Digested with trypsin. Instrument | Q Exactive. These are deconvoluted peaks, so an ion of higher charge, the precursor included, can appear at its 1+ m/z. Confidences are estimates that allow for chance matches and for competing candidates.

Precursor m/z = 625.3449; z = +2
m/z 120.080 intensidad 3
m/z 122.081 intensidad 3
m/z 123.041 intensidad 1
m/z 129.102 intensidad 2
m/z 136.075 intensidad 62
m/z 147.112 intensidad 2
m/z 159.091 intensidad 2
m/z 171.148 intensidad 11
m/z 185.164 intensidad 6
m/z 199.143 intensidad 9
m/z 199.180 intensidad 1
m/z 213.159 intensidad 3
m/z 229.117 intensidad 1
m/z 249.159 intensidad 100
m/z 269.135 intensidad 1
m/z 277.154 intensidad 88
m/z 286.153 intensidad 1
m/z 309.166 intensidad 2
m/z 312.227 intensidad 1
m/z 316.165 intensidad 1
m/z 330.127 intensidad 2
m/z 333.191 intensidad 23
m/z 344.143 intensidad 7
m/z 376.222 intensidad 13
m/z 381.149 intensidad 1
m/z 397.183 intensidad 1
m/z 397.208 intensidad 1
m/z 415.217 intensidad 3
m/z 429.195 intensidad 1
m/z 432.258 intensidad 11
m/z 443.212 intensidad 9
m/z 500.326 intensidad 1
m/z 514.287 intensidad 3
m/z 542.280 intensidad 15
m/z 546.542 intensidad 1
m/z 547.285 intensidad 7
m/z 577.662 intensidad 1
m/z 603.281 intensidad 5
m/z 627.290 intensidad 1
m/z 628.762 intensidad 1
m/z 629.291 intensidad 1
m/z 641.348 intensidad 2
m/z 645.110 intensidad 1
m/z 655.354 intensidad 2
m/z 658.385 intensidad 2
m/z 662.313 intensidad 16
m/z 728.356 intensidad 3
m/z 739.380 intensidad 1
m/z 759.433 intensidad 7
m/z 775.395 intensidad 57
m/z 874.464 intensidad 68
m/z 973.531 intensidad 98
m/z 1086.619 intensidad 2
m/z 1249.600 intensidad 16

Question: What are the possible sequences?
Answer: YLVVLDDVWK - 99%

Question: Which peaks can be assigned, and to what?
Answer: {"a2": 249.159, "y8": 973.531, "b2": 277.154, "y7": 874.464, "imm Y": 136.075, "y6": 775.395, "y2": 333.191, "y5": 662.313, "b3": 376.222, "internal-VV-CO": 171.148, "y3": 432.258, "internal-VV": 199.143, "internal-VLDD": 443.212, "y4": 547.285, "internal-LDD": 344.143, "internal-LV-CO": 185.164, "internal-LV": 213.159, "y9": 1086.619, "y1": 147.112, "imm W": 159.091, "internal-DDV": 330.127, "y1-H2O": 129.102, "internal-LD": 229.117, "internal-VW": 286.153, "y2-NH3": 316.165, "internal-LVV": 312.227}

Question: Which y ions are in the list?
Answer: y1, y2, y3, y4, y5, y6, y7, y8 and y9.